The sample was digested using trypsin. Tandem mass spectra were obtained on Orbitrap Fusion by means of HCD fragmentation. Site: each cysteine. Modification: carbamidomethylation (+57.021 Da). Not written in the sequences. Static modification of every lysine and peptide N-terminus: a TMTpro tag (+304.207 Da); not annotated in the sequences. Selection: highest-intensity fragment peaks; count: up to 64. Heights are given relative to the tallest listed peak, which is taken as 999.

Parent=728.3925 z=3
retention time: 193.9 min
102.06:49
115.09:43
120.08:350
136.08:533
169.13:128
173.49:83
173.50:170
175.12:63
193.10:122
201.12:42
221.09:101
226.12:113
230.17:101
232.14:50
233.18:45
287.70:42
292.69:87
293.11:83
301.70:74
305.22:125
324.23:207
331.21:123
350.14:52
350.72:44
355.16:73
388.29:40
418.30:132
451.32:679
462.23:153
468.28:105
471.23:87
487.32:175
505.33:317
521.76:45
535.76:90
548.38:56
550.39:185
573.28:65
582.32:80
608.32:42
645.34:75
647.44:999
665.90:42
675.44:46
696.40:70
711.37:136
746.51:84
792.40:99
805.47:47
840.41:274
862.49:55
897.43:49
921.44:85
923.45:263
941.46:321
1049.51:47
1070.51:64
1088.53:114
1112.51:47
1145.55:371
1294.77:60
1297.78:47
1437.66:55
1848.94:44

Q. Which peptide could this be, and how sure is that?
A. YNEETFGYEVPVK [99%]

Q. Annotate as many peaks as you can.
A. [(102.06, "imm. E"), (120.08, "imm. F"), (136.08, "imm. Y"), (193.10, "internal GY-CO"), (221.09, "internal GY"), (293.11, "internal YE"), (305.22, "cleaved tag"), (324.23, "y(3)^2"), (350.14, "internal GYE"), (451.32, "y(1)"), (468.28, "b(1)"), (550.39, "y(2)"), (582.32, "b(2)"), (647.44, "y(3)"), (711.37, "b(3)"), (746.51, "y(4)"), (840.41, "b(4)"), (923.45, "b(5)-H2O"), (941.46, "b(5)"), (1070.51, "b(6)-H2O"), (1088.53, "b(6)"), (1145.55, "b(7)"), (1437.66, "b(9)")]
Likely interfering peptide: LSPPYSSPQEFAQDVGR (3+), giving y(1) 175.12, y(2) 232.14, y(3) 331.21, b(2) 505.33, y(6) 645.34, y(7) 792.40, y(8) 921.44, y(9) 1049.51